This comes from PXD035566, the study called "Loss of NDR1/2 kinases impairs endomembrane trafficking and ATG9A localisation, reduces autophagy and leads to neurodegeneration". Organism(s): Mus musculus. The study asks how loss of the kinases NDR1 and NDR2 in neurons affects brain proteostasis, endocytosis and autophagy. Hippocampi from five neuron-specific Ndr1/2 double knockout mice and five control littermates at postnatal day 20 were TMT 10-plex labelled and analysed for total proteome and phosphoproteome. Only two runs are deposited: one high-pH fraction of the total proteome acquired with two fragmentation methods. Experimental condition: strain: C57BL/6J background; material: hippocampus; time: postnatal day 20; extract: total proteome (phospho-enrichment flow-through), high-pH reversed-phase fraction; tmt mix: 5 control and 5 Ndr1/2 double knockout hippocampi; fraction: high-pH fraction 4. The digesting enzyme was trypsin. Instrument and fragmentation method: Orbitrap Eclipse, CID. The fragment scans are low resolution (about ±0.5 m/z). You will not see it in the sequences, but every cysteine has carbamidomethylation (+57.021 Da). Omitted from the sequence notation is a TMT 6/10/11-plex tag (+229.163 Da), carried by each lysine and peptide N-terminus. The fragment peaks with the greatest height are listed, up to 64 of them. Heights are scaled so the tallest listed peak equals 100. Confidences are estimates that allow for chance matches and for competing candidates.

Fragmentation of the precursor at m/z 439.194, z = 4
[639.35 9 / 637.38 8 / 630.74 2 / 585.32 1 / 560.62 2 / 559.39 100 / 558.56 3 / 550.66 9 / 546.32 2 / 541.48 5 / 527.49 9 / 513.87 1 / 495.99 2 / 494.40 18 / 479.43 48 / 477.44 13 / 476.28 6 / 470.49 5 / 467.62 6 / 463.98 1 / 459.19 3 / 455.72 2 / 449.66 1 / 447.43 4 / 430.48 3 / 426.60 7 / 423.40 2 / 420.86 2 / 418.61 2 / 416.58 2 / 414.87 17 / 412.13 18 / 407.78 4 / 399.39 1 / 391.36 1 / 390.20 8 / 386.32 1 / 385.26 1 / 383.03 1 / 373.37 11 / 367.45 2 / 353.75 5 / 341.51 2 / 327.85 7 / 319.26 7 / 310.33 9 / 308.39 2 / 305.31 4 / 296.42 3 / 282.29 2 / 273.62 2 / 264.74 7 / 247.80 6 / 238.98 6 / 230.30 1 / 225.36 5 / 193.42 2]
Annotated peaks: 341.51 is y5²⁺, 414.87 is y6²⁺ +M[+15.9949], 479.43 is y7²⁺ +E, 559.39 is y8²⁺ +C, 373.37 is y8³⁺, 639.35 is y9²⁺ +C, 390.20 is b1 +C, 477.44 is b2 +S, 637.38 is b3 +C, 527.49 is b10³⁺, 391.36 is b1 iso1
Matches: {"CSCCEM[+15.9949]NVHRR": "99%"}
PTMs: oxidation on M6 | Matched intensity: 54% | Cleavages seen: 7 of 10 | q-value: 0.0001 | From protein: Protein kinase C gamma type (Prkcg, P63318) | Species: Mus musculus | Measured neutral mass: 1752.747 Da